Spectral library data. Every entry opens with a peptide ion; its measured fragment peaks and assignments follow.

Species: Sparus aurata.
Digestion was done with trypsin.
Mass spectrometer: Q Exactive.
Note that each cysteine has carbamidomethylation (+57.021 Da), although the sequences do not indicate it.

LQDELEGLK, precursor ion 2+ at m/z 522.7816
74.06,2
84.04,6 E-H2O immonium
84.08,7 K-NH3 immonium
86.10,100 L/I immonium
87.06,1
101.07,4 Q immonium
102.05,3 E immonium
110.07,6
120.08,2
129.10,9 y1-H2O
130.09,5 y1-NH3
130.10,3
131.12,29
136.07,3
143.12,13 GL-CO internal
147.11,12 y1
171.11,5 GL internal
175.12,5
181.06,1
197.13,2
201.09,1
201.12,2
208.10,5
214.15,2 a2
216.10,1 QD-CO internal
217.08,1 DE-CO internal
225.12,9 b2-NH3
226.08,1
228.13,4
242.15,13 b2
243.13,2 EL internal
244.09,3 QD internal
245.08,3 DE internal
246.18,4
314.17,3
317.22,7 y3
355.12,1
356.11,1
357.17,2 b3
389.21,2
423.19,2
428.25,2 y4-H2O
441.19,1
446.26,7 y4
456.74,3
457.23,7 y8-H2O^2+
460.25,2
468.21,1 b4-H2O
469.19,1 b4-NH3
505.27,1
557.25,2
558.24,4
559.34,5 y5
589.29,1
661.85,1
688.38,4 y6
704.32,4
785.40,1 y7-H2O
802.43,8
803.41,15 y7
816.36,1
874.42,3
913.46,3 y8-H2O
914.45,4 y8-NH3
Conf.: high